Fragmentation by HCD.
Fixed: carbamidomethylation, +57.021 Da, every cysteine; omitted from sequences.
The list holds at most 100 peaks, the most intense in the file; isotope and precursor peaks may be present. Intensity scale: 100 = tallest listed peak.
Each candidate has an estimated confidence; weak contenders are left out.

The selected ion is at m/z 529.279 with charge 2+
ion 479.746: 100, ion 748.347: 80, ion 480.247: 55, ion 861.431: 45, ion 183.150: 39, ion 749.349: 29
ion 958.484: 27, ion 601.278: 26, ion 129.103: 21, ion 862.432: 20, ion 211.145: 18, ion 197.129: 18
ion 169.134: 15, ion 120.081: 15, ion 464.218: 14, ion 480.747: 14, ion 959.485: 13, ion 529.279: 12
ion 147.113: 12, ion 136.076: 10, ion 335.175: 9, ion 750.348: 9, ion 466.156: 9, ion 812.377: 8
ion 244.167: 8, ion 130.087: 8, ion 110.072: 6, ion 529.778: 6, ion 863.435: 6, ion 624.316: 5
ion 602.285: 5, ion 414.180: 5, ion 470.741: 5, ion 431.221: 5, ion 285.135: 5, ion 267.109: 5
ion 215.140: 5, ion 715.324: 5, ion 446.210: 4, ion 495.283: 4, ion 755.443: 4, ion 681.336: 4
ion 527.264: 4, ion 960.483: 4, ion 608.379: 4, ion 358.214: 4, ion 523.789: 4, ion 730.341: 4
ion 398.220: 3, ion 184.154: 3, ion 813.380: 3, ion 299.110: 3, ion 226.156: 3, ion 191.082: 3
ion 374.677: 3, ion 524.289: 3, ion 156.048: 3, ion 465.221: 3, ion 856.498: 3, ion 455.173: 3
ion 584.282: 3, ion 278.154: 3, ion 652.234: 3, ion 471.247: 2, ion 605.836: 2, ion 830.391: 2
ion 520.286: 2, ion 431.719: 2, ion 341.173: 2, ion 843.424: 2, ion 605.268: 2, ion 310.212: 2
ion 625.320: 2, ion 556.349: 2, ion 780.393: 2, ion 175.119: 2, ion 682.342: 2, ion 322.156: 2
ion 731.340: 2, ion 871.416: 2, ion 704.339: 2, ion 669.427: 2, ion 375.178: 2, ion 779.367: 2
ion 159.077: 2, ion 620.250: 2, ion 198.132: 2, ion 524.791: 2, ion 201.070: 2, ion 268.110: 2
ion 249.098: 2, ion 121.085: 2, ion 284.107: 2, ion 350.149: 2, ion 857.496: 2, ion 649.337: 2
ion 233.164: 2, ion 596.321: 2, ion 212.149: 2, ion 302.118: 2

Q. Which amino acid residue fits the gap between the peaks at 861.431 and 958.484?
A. The interval measures 97.053 and matches proline (P), residue mass 97.053.

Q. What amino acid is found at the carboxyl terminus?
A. Lysine, K.

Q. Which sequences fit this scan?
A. VPIFHEGMK (high, 99%)

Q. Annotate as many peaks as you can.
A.
y1+ 147.113
y2+ 278.154
y3+ 335.175
y4+ 464.218
y5+ 601.278
y6+ 748.347
y6++ 374.677
y7+ 861.431
y7++ 431.221
y8+ 958.484
y8++ 479.746
b2+ 197.129
b3+ 310.212
y1-H2O+ 129.103
y1-NH3+ 130.087
y4-H2O+ 446.210
y6-H2O+ 730.341
y7-H2O+ 843.424
y8-H2O++ 470.741
a2+ 169.134
p++ 529.279
internal-PI-CO 183.150
internal-PI 211.145
internal-HE-H2O 249.098
internal-HE 267.109
internal-FH 285.135
internal-PIF 358.214
internal-IFH 398.220
internal-FHE 414.180
internal-HEGM 455.173
internal-IFHE 527.264
internal-PIFHE 624.316
internal-PIFHEG 681.336
imm H 110.072
imm F 120.081
imm F iso1 121.085
internal-PI-CO iso1 184.154
b2+ iso1 198.132
internal-PI iso1 212.149
internal-HE iso1 268.110
y6++ iso1 375.178
y7++ iso1 431.719
y4+ iso1 465.221
y8-H2O++ iso1 471.247
y8++ iso1 480.247
y8++ iso2 480.747
p++ iso1 529.778
y5+ iso1 602.285
internal-PIFHE iso1 625.320
internal-PIFHEG iso1 682.342
y6-H2O+ iso1 731.340
y6+ iso1 749.349
y6+ iso2 750.348
y7+ iso1 862.432
y7+ iso2 863.435
y8+ iso1 959.485
y8+ iso2 960.483